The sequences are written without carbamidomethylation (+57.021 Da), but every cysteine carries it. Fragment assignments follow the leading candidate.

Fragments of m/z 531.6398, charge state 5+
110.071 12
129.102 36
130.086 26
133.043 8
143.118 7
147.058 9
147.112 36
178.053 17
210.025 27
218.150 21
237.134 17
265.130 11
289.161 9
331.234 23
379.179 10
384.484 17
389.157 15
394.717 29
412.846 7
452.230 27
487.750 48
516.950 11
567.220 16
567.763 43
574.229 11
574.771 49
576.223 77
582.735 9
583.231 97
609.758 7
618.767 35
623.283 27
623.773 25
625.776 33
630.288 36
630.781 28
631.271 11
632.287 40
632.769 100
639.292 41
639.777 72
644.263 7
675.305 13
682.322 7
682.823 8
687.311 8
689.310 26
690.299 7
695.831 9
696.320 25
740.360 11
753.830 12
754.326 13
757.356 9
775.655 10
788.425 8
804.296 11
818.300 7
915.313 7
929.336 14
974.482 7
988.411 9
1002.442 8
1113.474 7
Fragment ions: {"147.11": "y(1)", "218.15": "y(2)", "331.23": "y(3)", "788.43": "y(7)", "394.72": "y(7)++", "452.23": "y(8)++", "974.48": "y(9)", "487.75": "y(9)++", "567.76": "y(10)++", "632.29": "y(11)++", "237.13": "b(2)", "696.32": "b(5)", "583.23": "b(9)++", "389.16": "b(9)+++", "639.78": "b(10)++", "129.10": "y(1)-H2O", "130.09": "y(1)-NH3", "623.28": "y(11)-H2O++", "623.77": "y(11)-NH3++", "574.23": "b(9)-H2O++", "687.31": "b(11)-H2O++", "110.07": "H immonium", "133.04": "C(cam) immonium", "143.12": "K(ac) immonium"}
Matches: {"VHK(ac)ECCHGDLLECADDRADLAK": "75%", "(ac)-VHKECCHGDLLECADDRADLAK": "5%"}

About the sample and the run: Species of origin: Mus musculus. Experimental condition: material: keratinocytes; genotype: Cre-inducible TurboID-MAP3K1 transgenic. Digestion of the proteins employed trypsin. Fragment spectra were generated by HCD and measured on Orbitrap Eclipse.